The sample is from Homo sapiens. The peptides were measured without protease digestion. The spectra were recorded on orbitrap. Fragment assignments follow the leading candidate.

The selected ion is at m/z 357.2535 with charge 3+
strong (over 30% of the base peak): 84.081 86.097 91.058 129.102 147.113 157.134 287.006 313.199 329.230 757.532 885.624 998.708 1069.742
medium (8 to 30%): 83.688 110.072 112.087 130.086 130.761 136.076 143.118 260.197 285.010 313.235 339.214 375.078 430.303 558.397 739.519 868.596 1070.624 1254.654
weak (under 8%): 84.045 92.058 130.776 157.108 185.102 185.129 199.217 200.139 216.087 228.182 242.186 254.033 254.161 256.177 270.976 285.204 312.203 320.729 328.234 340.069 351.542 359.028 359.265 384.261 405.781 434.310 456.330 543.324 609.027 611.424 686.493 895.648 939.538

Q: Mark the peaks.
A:
| m/z | ion |
|---|---|
| 147.113 | y1 +K |
| 260.197 | y2 +L |
| 359.265 | y3 +V |
| 430.303 | y4 +A |
| 558.397 | y5 +K |
| 686.493 | y6 +K |
| 757.532 | y7 +A |
| 885.624 | y8 +K |
| 998.708 | y9 +L |
| 185.129 | b2 +AL |
| 384.261 | b4 +KA |
| 320.729 | b6++ +KK |
| 405.781 | b8++ +AV |
| 129.102 | y1-H2O |
| 130.086 | y1-NH3 |
| 242.186 | y2-H2O |
| 868.596 | y8-NH3 |
| 157.134 | a2 |
| 1069.742 | precursor |
| 328.234 | KAK internal |
| 456.330 | KAKK internal |
| 84.081 | K-NH3 immonium |
| 86.097 | L/I immonium |

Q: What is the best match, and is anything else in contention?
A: ALKAKKAVLK
Reliability: 99%

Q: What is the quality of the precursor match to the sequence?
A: Against the calculated m/z of 357.2534, the error is +0.3 ppm.

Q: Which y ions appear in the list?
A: y1, y2, y3, y4, y5, y6, y7, y8 and y9.

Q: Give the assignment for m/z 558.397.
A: You are looking at y5 at m/z 558.397, which corresponds to the last 5 residues (KAVLK), charge 1+.

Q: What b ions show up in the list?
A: b2, b4, b6 and b8.